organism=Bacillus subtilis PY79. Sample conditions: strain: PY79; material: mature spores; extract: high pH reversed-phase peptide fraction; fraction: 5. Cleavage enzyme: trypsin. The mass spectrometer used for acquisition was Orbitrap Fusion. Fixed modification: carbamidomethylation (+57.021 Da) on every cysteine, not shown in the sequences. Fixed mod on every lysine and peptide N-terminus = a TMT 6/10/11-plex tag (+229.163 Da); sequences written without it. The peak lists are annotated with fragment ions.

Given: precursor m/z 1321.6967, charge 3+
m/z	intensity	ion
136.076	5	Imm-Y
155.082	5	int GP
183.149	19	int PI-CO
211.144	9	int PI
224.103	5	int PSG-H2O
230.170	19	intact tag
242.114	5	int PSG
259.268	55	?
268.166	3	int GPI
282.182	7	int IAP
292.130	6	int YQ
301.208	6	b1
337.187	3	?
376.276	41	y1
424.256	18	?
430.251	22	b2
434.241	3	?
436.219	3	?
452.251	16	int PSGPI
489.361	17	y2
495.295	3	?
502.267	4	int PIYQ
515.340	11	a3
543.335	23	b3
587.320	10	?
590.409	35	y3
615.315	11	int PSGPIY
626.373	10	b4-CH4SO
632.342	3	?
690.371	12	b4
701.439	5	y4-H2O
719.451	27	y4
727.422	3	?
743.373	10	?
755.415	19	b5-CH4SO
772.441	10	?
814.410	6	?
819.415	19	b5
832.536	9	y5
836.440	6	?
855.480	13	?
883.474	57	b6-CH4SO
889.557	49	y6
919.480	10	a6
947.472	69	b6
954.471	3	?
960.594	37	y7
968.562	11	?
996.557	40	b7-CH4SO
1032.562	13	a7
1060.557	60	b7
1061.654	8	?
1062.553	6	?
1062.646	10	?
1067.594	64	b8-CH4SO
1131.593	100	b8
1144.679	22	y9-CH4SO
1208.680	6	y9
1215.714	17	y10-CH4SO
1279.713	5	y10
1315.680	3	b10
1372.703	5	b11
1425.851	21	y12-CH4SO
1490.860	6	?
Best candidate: AEIM(+15.99)EQIAPSGPIYQAGTLSGNPLAM(+15.99)TAGLETLK - very strong, 99%
Modifications: oxidation on M4 and oxidation on M26
Calculated monoisotopic mass: 3962.0786 Da
Error: -2.6 ppm
Matched intensity: 83%
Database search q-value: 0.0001
Protein match: Glutamate-1-semialdehyde 2,1-aminomutase (hemL, P30949)
Protein positions: 283-316
Precursor neutral mass: 3962.068 Da